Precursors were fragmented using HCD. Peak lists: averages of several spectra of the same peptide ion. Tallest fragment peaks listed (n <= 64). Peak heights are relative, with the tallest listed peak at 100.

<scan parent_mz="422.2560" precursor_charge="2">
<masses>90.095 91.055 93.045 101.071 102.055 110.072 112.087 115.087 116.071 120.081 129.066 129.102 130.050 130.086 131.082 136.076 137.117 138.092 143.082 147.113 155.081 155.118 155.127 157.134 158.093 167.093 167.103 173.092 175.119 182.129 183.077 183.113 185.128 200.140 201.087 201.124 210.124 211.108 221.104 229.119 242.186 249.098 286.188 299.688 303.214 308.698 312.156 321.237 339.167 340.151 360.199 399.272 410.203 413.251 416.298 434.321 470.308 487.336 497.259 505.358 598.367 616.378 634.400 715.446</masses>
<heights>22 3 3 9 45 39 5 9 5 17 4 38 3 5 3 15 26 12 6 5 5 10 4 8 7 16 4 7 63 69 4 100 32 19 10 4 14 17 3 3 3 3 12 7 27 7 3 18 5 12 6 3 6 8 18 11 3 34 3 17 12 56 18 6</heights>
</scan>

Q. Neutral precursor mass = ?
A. 842.497 Da; that is (m/z − 1.00728) times 2.

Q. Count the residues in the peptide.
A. Residues: 7.

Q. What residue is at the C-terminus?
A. Arginine, symbol R.

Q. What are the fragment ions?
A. {"175.12": "y1", "303.21": "y2", "416.30": "y3", "487.34": "y4", "616.38": "y5", "715.45": "y6", "158.09": "y1-NH3", "286.19": "y2-NH3", "399.27": "y3-NH3", "470.31": "y4-NH3", "598.37": "y5-H2O", "299.69": "y5-H2O++", "210.12": "b2-H2O", "211.11": "b2-NH3", "339.17": "b3-H2O", "340.15": "b3-NH3", "410.20": "b4-H2O", "101.07": "a1", "200.14": "a2", "413.25": "precursor-H2O++", "102.06": "imm. E", "112.09": "imm. R-NH3"}

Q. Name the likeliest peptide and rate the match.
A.
1. QVEAIKR - near certain, 99%

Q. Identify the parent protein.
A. Aspartate carbamoyltransferase regulatory chain (pyrI, P0A7F3), residues 8 to 14.

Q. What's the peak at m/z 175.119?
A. m/z 175.119, ion y1, the last residue (R), charge 1+.

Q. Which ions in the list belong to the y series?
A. y1, y2, y3, y4, y5 and y6.